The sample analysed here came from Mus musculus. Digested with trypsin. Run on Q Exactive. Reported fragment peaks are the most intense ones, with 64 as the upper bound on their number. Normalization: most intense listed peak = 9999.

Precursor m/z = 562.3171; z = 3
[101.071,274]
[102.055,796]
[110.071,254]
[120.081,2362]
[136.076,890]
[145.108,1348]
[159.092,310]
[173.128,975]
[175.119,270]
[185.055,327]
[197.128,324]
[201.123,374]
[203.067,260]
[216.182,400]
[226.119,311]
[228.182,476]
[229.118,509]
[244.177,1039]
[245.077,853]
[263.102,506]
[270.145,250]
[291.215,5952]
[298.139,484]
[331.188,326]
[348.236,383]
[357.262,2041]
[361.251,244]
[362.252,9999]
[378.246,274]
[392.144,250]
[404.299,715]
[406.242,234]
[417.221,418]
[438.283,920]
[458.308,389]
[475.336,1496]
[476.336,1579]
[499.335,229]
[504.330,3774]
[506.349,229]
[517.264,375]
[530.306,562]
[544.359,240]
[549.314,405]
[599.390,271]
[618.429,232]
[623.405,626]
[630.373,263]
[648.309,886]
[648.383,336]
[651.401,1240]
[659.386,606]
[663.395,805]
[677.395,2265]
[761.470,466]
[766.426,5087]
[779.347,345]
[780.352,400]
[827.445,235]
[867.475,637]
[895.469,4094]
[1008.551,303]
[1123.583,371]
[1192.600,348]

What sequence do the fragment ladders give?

The precursor appears at m/z 562.3171 with charge 3+; its neutral mass is 1683.929 Da.

y ladder, read from the C-terminal end, beginning with water plus a proton (19.018):
y1 291.215: +272.197 = K(+144.10)
y2 362.252: +71.037 = A
y3 475.336: +113.084 = L/I
y5 677.395: +202.059 = a gap (could be A + M, or D + S, in either order)
Last y -> MH+ (whole peptide): 1007.54 = residues left unassigned

With a proton (1.007) as the starting point, the b ladder from the N-terminus reads:
b1 244.177: +243.170 = V with the terminal +144.10
b2 357.262: +113.085 = L/I
b3 504.330: +147.068 = F
b4 651.401: +147.071 = F
b5 766.426: +115.025 = D
b6 895.469: +129.043 = E
b7 1008.551: +113.082 = L/I
b8 1123.583: +115.032 = D

The complement of y 475.336 lies 87.03 from b 1123.583: S

Spectrum assigned to (itraq4)-VLFFDELDSIAK(itraq4) (calc. 1683.933 Da). The ladders do not distinguish L from I.

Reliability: 99%
Explained peaks: 102.055 Imm-E; 120.081 Imm-F; 145.108 cleaved tag; 173.128 internal SI-CO; 185.055 internal DS-H2O; 201.123 internal SI; 203.067 internal DS; 216.182 a1; 229.118 internal LD; 244.177 b1; 245.077 internal DE; 263.102 internal FD; 291.215 y1; 357.262 b2; 362.252 y2; 392.144 internal FDE; 458.308 y3-NH3; 475.336 y3; 476.336 a3; 504.330 b3; 544.359 y4-H2O; 623.405 a4; 651.401 b4; 659.386 y5-H2O; 677.395 y5; 766.426 b5; 867.475 a6; 895.469 b6; 1008.551 b7; 1123.583 b8; 1192.600 b9-H2O